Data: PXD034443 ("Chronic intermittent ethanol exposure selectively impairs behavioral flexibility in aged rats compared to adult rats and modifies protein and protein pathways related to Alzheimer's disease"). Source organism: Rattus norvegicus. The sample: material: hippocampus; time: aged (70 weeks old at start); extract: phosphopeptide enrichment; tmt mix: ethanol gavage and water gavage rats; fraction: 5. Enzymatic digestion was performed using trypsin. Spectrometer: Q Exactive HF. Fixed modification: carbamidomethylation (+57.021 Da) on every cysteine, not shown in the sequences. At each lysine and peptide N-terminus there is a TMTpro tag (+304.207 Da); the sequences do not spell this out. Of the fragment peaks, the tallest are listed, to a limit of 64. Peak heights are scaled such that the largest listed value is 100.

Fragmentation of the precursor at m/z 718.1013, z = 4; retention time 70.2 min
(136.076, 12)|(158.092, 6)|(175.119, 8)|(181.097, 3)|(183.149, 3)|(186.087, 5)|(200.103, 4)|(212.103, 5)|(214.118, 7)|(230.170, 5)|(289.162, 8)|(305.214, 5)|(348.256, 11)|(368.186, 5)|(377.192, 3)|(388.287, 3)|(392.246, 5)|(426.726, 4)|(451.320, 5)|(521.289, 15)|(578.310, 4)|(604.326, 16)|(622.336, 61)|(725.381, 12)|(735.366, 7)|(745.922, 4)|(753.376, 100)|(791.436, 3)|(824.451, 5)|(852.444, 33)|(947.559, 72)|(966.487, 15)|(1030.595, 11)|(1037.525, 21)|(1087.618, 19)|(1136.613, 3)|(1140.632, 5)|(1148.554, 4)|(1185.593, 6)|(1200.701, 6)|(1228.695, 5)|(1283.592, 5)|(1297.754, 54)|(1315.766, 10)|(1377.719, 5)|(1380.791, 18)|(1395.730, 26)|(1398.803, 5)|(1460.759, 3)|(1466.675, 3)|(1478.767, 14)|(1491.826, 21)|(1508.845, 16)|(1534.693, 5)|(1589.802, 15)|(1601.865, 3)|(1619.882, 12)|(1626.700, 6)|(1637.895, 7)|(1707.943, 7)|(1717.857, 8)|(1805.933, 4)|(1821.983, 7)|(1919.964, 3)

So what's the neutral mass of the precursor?
(m/z − 1.00728) × 4 = 2868.376 Da.

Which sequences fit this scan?
SETMVNAQQT(+79.97)PLGT(+79.97)PKENR (99%)

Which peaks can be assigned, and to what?
- y1-NH3, 158.092
- y1, 175.119
- NA internal, 186.087
- AQ internal, 200.103
- VN internal, 214.118
- y2, 289.162
- tag ion, 305.214
- b1, 392.246
- b2, 521.289
- b3-H2O, 604.326
- b3, 622.336
- a4, 725.381
- b4-H2O, 735.366
- b4, 753.376
- a5, 824.451
- b5, 852.444
- y5, 947.559
- b6, 966.487
- y6-H3PO4, 1030.595
- b7, 1037.525
- y7-H3PO4, 1087.618
- b8-NH3, 1148.554
- y7, 1185.593
- y8-H3PO4, 1200.701
- y9-H3PO4, 1297.754
- y9-H2O, 1377.719
- y9, 1395.730
- y10-H3PO4, 1478.767
- y13-H3PO4, 1805.933
- y14-H3PO4, 1919.964

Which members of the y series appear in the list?
y1, y2, y5, y7 and y9.